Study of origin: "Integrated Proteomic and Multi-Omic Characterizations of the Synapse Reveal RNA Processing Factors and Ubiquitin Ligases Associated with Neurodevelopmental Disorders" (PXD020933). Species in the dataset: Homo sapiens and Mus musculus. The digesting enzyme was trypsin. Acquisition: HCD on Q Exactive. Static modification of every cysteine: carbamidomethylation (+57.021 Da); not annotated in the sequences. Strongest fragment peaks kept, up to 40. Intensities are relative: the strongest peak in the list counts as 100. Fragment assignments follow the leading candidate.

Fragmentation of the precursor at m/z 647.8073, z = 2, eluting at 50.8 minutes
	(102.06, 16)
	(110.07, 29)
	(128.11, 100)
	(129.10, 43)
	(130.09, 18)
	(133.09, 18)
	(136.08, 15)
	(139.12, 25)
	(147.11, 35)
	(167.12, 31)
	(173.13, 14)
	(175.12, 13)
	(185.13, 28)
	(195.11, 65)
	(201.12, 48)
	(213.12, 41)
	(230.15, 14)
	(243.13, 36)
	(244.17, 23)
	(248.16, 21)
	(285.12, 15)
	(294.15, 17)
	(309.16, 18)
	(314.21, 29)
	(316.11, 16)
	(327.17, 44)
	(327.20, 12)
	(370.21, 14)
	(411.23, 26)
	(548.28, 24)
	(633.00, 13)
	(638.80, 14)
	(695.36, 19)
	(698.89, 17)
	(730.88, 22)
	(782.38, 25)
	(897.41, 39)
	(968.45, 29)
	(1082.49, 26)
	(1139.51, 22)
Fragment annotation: 147.11 [y1]; 248.16 [y2]; 411.23 [y3]; 548.28 [y4]; 695.36 [y5]; 782.38 [y6]; 897.41 [y7]; 968.45 [y8]; 1082.49 [y9]; 1139.51 [y10]; 213.12 [b2]; 327.17 [b3]; 129.10 [y1-H2O]; 130.09 [y1-NH3]; 230.15 [y2-H2O]; 195.11 [b2-H2O]; 309.16 [b3-H2O]; 128.11 [a1]; 185.13 [a2]; 638.80 [parent-H2O^2+]; 110.07 [imm. H]; 136.08 [imm. Y]
Likeliest peptide: (ac)-LGNADSFHYTK
P(correct): 85%
Close rivals: nothing close
Mods: acetylation on the N-terminus | Formula: C58H83N15O19 | Precursor error: +0.8 ppm | Explained intensity: 65% | Backbone bonds with an ion: 10 of 10 | Protein's organism: Mus musculus